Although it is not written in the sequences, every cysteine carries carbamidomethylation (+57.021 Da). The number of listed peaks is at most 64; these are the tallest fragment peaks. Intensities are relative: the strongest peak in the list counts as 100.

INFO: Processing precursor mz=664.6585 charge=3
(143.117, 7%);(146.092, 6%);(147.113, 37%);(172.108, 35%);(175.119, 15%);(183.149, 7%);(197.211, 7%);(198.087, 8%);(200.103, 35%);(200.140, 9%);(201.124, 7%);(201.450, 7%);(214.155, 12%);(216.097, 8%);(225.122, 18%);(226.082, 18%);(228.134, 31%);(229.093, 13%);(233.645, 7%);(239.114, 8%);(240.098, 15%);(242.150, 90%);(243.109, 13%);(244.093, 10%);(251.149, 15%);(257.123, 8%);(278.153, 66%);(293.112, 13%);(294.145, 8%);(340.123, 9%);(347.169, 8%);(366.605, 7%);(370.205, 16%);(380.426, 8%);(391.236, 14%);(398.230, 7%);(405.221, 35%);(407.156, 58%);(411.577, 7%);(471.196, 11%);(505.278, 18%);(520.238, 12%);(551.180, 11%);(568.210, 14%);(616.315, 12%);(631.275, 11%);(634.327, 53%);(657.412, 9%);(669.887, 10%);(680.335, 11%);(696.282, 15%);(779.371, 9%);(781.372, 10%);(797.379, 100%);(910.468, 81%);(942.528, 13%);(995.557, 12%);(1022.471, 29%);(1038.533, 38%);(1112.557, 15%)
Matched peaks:
797.379,y6
242.150,b2
910.468,y7
278.153,y2
407.156,int. YEN
634.327,y5
1038.533,y8
147.113,y1
228.134,int. NI
505.278,y4
225.122,b2-NH3
226.082,int. EN-H2O
370.205,b3
391.236,y3
293.112,int. YE
229.093,int. NN
243.109,int. QN
214.155,a2
520.238,int. LYEN
616.315,y5-H2O
471.196,int. QNNN
244.093,int. EN
779.371,y6-H2O
200.140,int. NI-CO
216.097,int. EN-CO
257.123,int. QQ
Rank 1: IQQNNNNQQLYENIMK
How sure: very strong, 99%
Modifications: none | Elemental formula: C83H134N26O29S | Calculated monoisotopic mass: 1990.9531 Da | Share of listed intensity explained: 64% | Bonds covered: 10 of 15 | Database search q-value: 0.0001 | Stretches of unproven order: I1-Q2, N4-Q8

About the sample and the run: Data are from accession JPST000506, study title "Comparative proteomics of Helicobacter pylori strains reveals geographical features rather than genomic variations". Protease: trypsin.